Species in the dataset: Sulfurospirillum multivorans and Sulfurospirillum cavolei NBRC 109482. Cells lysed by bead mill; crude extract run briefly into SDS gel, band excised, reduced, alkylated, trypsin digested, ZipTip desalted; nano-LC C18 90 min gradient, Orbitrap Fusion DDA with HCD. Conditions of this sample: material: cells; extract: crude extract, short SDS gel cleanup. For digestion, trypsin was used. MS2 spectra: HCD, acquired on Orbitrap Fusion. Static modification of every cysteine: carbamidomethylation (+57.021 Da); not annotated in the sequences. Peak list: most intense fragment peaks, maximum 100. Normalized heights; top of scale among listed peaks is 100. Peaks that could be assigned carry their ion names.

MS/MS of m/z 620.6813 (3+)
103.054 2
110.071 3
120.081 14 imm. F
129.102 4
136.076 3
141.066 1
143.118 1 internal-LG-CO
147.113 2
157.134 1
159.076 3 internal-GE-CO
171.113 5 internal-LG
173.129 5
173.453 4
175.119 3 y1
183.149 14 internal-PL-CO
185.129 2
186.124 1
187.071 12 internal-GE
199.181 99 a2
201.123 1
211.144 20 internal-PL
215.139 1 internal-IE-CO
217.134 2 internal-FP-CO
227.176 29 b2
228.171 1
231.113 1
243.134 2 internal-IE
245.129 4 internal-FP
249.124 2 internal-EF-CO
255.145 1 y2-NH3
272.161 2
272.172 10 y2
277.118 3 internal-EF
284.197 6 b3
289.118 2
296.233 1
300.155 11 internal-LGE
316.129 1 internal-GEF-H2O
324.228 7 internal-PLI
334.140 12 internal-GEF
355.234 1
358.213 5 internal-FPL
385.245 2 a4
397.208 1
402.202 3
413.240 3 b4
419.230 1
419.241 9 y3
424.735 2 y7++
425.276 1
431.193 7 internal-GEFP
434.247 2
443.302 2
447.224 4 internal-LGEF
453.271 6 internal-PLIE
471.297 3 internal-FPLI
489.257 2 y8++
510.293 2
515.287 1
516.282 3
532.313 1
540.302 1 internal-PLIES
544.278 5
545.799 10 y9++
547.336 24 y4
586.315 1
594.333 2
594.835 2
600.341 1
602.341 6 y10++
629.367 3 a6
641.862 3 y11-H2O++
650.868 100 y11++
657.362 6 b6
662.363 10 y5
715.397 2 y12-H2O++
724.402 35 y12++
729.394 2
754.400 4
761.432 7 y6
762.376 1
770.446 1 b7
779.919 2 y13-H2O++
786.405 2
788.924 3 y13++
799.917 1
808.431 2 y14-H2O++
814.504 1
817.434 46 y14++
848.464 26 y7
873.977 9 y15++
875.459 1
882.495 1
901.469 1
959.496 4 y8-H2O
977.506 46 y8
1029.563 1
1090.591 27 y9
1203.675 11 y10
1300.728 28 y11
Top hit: LLGEFPLIESVDKFPR
Probability correct: 99%
Mods: none
Intensity explained: 90%
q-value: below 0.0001
Protein: 2,3,4,5-tetrahydropyridine-2,6-dicarboxylate N-succinyltransferase (dapD, A0AA86E3B5)
Residues: 202-217
Residues the ladder does not order: none